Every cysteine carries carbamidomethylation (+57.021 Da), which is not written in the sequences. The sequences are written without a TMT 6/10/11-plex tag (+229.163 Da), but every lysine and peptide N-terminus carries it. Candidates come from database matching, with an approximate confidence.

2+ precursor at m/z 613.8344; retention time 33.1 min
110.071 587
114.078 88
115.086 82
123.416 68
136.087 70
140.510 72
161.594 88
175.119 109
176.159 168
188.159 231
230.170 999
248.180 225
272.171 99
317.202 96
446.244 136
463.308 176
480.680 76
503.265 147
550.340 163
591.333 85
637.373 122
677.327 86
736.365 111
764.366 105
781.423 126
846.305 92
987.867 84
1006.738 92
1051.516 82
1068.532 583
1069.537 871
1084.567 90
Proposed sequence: SEGSSSSK
How sure: 99%
Lower-ranked matches: n/a
Molecular formula: C44[13C]8H89N11[15N]2O20
Theoretical neutral mass: 1225.6556 Da
Mass error: -1.1 ppm
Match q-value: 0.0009
Protein: Mediator of RNA polymerase II transcription subunit 1 (MED1, Q15648)
Residues: 1119-1126
Taxon: Homo sapiens
Precursor neutral mass: 1225.654 Da
Peak assignments:
463.308	y2
550.340	y3
637.373	y4
781.423	y6
317.202	b1
446.244	b2
503.265	b3
677.327	b5
764.366	b6
736.365	a6
230.170	intact tag

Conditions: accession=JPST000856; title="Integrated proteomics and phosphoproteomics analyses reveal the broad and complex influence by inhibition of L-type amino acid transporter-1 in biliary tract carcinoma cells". Sample organism: Homo sapiens. Recorded for this sample: strain: KKU-100; material: biliary tract cancer cells; extract: whole proteome. Proteolysis was carried out with trypsin. Source instrument: Q Exactive.